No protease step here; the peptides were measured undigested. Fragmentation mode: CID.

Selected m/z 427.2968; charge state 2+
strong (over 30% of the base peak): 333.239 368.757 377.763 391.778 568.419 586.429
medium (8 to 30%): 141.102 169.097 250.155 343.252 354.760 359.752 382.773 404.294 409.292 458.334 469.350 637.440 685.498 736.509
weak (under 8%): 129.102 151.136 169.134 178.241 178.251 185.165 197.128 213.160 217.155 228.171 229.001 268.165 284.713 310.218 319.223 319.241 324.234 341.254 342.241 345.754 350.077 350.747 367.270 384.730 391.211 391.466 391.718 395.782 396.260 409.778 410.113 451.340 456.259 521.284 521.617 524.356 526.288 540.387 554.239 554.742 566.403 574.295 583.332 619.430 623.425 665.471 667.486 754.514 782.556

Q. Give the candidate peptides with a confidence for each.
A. APVKKLVV, confident

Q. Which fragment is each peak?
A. a2 at 141.10, b2 at 169.10, int(PV-28) at 169.13, int(LV-28) at 185.17, int(PV) at 197.13, int(LV) at 213.16, y2 at 217.16, int(VK) at 228.17, b3-18 at 250.16, b3 at 268.17, b6-18^2 at 310.22, b6^2 at 319.22, int(KLV) at 341.25, y6^2 at 343.25, b7-18^2 at 359.75, b7^2 at 368.76, y7^2 at 391.78, b4 at 396.26, y4 at 458.33, int(VKKL) at 469.35, b5 at 524.36, int(PVKKL) at 566.40, y5 at 586.43, b6-18 at 619.43, b6 at 637.44, int(PVKKLV) at 665.47, y6 at 685.50, b7 at 736.51, y7 at 782.56